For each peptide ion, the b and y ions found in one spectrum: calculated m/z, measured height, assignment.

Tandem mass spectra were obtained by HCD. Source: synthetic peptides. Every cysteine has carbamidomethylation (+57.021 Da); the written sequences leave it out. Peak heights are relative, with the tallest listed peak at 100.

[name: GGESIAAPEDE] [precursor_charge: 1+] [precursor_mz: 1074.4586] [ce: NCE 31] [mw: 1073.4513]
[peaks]
> 115.05 / 1 = b_2
> 148.06 / 2 = y_1
> 244.09 / 6 = b_3
> 263.09 / 4 = y_2
> 331.12 / 6 = b_4
> 392.13 / 4 = y_3
> 444.21 / 2 = b_5
> 489.18 / 100 = y_4
> 515.25 / 5 = b_6
> 560.22 / 23 = y_5
> 586.28 / 5 = b_7
> 631.26 / 2 = y_6

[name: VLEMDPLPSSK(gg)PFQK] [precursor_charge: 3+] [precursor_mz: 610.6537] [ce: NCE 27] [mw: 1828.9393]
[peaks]
> 147.11 / 6 = y_1
> 213.16 / 30 = b_2
> 275.17 / 3 = y_2
> 342.20 / 10 = b_3
> 422.24 / 2 = y_3
> 424.73 / 1 = y_6²⁺
> 473.24 / 2 = b_4
> 516.78 / 86 = y_8²⁺
> 519.29 / 28 = y_4
> 573.32 / 4 = y_9²⁺
> 588.27 / 15 = b_5
> 621.85 / 37 = y_10²⁺
> 656.33 / 3 = b_11²⁺
> 679.36 / 11 = y_11²⁺
> 685.32 / 12 = b_6
> 744.88 / 11 = y_12²⁺
> 761.43 / 4 = y_5
> 798.41 / 11 = b_7
> 809.40 / 29 = y_13²⁺
> 848.46 / 10 = y_6
> 865.94 / 13 = y_14²⁺
> 895.46 / 2 = b_8
> 935.49 / 13 = y_7
> 1032.55 / 100 = y_8
> 1145.63 / 3 = y_9
> 1242.68 / 12 = y_10
> 1357.71 / 2 = y_11

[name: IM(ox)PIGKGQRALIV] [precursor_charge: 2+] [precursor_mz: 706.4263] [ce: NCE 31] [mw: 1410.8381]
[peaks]
> 231.17 / 3 = y_2
> 261.13 / 41 = b_2
> 358.18 / 3 = b_3
> 471.30 / 4 = y_9²⁺
> 527.84 / 4 = y_10²⁺
> 534.80 / 3 = b_10²⁺
> 571.39 / 2 = y_5
> 576.37 / 100 = y_11²⁺
> 591.34 / 7 = b_11²⁺
> 647.89 / 5 = b_12²⁺
> 649.88 / 15 = y_12²⁺
> 699.45 / 2 = y_6
> 756.47 / 19 = y_7
> 884.57 / 7 = y_8
> 941.59 / 42 = y_9
> 1054.67 / 6 = y_10
> 1151.73 / 97 = y_11

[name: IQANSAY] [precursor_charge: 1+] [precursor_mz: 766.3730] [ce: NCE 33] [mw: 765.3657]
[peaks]
> 182.08 / 10 = y_1
> 242.15 / 100 = b_2
> 253.12 / 8 = y_2
> 313.19 / 43 = b_3
> 340.15 / 10 = y_3
> 427.23 / 8 = b_4
> 454.19 / 16 = y_4
> 514.26 / 10 = b_5
> 585.30 / 6 = b_6

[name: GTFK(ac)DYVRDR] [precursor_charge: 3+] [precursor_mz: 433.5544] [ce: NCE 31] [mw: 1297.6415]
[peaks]
> 159.08 / 7 = b_2
> 175.12 / 18 = y_1
> 273.16 / 1 = y_4²⁺
> 290.15 / 3 = y_2
> 354.69 / 45 = y_5²⁺
> 412.21 / 36 = y_6²⁺
> 476.25 / 2 = b_4
> 497.26 / 89 = y_7²⁺
> 562.77 / 2 = b_9²⁺
> 570.79 / 100 = y_8²⁺
> 621.32 / 1 = y_9²⁺
> 823.41 / 2 = y_6

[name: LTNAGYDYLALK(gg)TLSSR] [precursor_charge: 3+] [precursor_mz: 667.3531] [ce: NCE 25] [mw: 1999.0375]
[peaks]
> 175.12 / 3 = y_1
> 215.14 / 33 = b_2
> 262.15 / 8 = y_2
> 329.18 / 13 = b_3
> 349.18 / 20 = y_3
> 400.22 / 11 = b_4
> 403.23 / 11 = y_6²⁺
> 459.77 / 10 = y_7²⁺
> 462.27 / 13 = y_4
> 495.29 / 12 = y_8²⁺
> 563.31 / 40 = y_5
> 633.36 / 8 = y_10²⁺
> 690.88 / 9 = y_11²⁺
> 735.33 / 3 = b_7
> 772.41 / 12 = y_12²⁺
> 800.92 / 59 = y_13²⁺
> 805.45 / 31 = y_6
> 836.44 / 34 = y_14²⁺
> 893.46 / 100 = y_15²⁺
> 918.54 / 17 = y_7
> 943.98 / 26 = y_16²⁺
> 989.57 / 29 = y_8
> 1102.66 / 13 = y_9
> 1195.60 / 5 = b_11
> 1380.75 / 3 = y_11

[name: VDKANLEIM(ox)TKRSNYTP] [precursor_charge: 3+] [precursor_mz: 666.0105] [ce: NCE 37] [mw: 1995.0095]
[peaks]
> 116.07 / 100 = y_1
> 215.10 / 10 = b_2
> 217.12 / 19 = y_2
> 343.20 / 6 = b_3
> 385.71 / 3 = b_7²⁺
> 414.23 / 14 = b_4
> 528.28 / 7 = b_5
> 641.36 / 7 = b_6
> 751.90 / 3 = b_13²⁺
> 770.40 / 10 = b_7
> 791.90 / 2 = y_13²⁺
> 808.92 / 3 = b_14²⁺
> 827.42 / 4 = y_14²⁺
> 865.45 / 4 = y_7
> 883.49 / 3 = b_8
> 890.46 / 4 = b_15²⁺
> 891.46 / 5 = y_15²⁺
> 966.50 / 4 = y_8
> 1030.52 / 3 = b_9
> 1113.54 / 2 = y_9

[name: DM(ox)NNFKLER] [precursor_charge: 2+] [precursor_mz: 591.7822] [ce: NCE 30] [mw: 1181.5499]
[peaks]
> 175.12 / 32 = y_1
> 263.07 / 45 = b_2
> 304.16 / 35 = y_2
> 377.11 / 19 = b_3
> 403.73 / 5 = y_6²⁺
> 417.25 / 57 = y_3
> 460.75 / 7 = y_7²⁺
> 534.27 / 17 = y_8²⁺
> 545.34 / 2 = y_4
> 692.41 / 2 = y_5
> 766.32 / 3 = b_6
> 806.45 / 48 = y_6
> 879.40 / 2 = b_7
> 920.49 / 100 = y_7
> 1008.45 / 2 = b_8

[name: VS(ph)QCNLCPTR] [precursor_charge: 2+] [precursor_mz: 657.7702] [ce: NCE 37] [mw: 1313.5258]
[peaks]
> 175.12 / 30 = y_1
> 276.17 / 6 = y_2
> 373.22 / 100 = y_3
> 460.71 / 3 = y_7²⁺
> 533.25 / 76 = y_4
> 646.33 / 38 = y_5
> 760.38 / 60 = y_6
> 920.41 / 60 = y_7
> 1048.47 / 6 = y_8

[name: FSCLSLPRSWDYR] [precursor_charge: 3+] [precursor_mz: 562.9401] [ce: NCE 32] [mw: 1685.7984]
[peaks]
> 175.12 / 6 = y_1
> 235.11 / 9 = b_2
> 338.18 / 100 = y_2
> 395.14 / 3 = b_3
> 490.24 / 7 = y_7²⁺
> 546.78 / 4 = y_8²⁺
> 590.30 / 31 = y_9²⁺
> 646.84 / 25 = y_10²⁺
> 726.32 / 1 = y_5
> 726.86 / 45 = y_11²⁺
> 770.37 / 53 = y_12²⁺

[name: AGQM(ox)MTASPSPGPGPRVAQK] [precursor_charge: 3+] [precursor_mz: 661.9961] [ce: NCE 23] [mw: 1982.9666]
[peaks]
> 129.07 / 2 = b_2
> 147.11 / 3 = y_1
> 257.12 / 15 = b_3
> 404.16 / 26 = b_4
> 426.76 / 2 = y_8²⁺
> 503.79 / 20 = y_10²⁺
> 535.20 / 21 = b_5
> 595.84 / 62 = y_12²⁺
> 636.25 / 13 = b_6
> 639.35 / 74 = y_13²⁺
> 674.87 / 76 = y_14²⁺
> 707.29 / 15 = b_7
> 725.39 / 100 = y_15²⁺
> 790.91 / 76 = y_16²⁺
> 794.32 / 11 = b_8
> 864.43 / 50 = y_17²⁺
> 978.40 / 3 = b_10